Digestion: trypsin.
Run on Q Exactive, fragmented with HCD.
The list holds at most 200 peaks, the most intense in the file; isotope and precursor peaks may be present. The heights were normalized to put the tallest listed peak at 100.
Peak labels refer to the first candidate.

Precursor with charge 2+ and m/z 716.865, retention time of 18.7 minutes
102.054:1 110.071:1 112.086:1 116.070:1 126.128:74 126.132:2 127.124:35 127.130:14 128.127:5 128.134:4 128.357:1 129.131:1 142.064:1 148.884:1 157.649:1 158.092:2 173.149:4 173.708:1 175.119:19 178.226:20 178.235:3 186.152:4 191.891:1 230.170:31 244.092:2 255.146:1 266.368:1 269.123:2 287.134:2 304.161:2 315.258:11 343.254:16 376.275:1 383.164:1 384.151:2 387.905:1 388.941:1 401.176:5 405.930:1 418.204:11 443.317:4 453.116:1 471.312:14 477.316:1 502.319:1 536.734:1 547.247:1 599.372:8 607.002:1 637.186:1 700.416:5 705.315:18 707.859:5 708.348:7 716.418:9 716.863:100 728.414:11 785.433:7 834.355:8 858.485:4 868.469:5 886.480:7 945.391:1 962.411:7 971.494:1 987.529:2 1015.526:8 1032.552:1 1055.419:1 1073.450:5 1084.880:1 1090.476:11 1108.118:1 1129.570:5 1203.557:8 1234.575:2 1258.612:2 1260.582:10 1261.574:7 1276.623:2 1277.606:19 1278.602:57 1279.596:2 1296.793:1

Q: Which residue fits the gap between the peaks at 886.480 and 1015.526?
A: The residue mass of glutamate (E) is 129.043, which matches the gap of 129.046.

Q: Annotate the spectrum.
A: y1 +R (175.119), y2 +E (304.161), y3 +N (418.204), y4 +E (547.247), y6 +GT (705.315), y7 +E (834.355), y8 +Q (962.411), y9 +Q (1090.476), b1 +[TMT6plex]-L (343.254), b2 +Q (471.312), b3 +Q (599.372), b4 +E (728.414), b5 +G (785.433), b6 +T (886.480), b7 +E (1015.526), b8 +N (1129.570), b9 +E (1258.612), y1-NH3 (158.092), y2-NH3 (287.134), y3-NH3 (401.176), y8-NH3 (945.391), y9-NH3 (1073.450), y9-H2O++ (536.734), b6-H2O (868.469), a1 (315.258), a2 (443.317), a4 (700.416), a6 (858.485), a7 (987.529), p-H2O++ (707.859), p-NH3++ (708.348), p++ (716.863), internal EN (244.092), imm(E) (102.054), imm(R-NH3) (112.086), intact tag (230.170), reporter ion (126.128), reporter ion (126.132), reporter ion (127.124), reporter ion (127.130), reporter ion (128.127), reporter ion (128.134), reporter ion (129.131)

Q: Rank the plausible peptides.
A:
1) [TMT6plex]-LQQEGTENER [high]

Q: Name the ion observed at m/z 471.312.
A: For m/z 471.312, the assignment is b2: the first 2 residues (LQ), charge 1+.

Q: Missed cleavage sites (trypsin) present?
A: Zero.

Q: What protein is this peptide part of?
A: Hook microtubule-tethering protein 1 (Hook1, A0ABK0LH30), residues 484 to 493 (shared; other genes: 1).